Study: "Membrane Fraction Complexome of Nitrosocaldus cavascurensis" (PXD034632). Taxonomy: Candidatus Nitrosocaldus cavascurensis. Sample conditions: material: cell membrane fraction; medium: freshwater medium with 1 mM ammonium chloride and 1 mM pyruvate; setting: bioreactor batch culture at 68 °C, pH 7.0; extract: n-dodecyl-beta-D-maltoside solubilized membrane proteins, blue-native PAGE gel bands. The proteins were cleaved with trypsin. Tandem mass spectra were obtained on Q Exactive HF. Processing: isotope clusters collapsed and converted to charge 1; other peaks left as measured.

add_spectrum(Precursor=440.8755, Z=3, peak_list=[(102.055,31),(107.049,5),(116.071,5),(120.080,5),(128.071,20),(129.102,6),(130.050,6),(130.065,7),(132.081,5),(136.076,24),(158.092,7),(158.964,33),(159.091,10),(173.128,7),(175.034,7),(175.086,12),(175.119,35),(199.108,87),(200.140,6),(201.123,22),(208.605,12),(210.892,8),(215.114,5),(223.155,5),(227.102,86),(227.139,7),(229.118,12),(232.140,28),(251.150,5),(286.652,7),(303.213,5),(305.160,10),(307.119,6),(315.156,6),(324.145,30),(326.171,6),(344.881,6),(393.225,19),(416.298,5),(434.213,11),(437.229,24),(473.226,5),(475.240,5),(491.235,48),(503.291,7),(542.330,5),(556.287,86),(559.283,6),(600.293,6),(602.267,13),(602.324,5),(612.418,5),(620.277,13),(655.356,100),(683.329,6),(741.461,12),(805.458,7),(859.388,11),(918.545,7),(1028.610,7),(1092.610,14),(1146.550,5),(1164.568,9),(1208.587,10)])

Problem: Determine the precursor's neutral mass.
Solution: 1319.605 Da, calculated as (m/z − 1.00728) × 3.

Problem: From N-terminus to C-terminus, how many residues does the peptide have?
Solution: 10 residues.

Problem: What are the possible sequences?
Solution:
  WHLYTEGW[Oxidation]GR | 0.90

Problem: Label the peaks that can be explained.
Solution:
- 102.055: Imm-E
- 136.076: Imm-Y
- 158.092: y1-NH3
- 159.091: Imm-W
- 175.119: y1
- 215.114: y2-NH3
- 232.140: y2
- 324.145: b2
- 434.213: y3
- 437.229: b3
- 473.226: y4-H2O
- 491.235: y4
- 600.293: b4
- 602.267: y5-H2O
- 620.277: y5
- 683.329: b5-H2O

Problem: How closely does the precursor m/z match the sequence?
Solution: The deviation from the calculated m/z of 440.8755 is 0.0 ppm.

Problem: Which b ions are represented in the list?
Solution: b2, b3 and b4.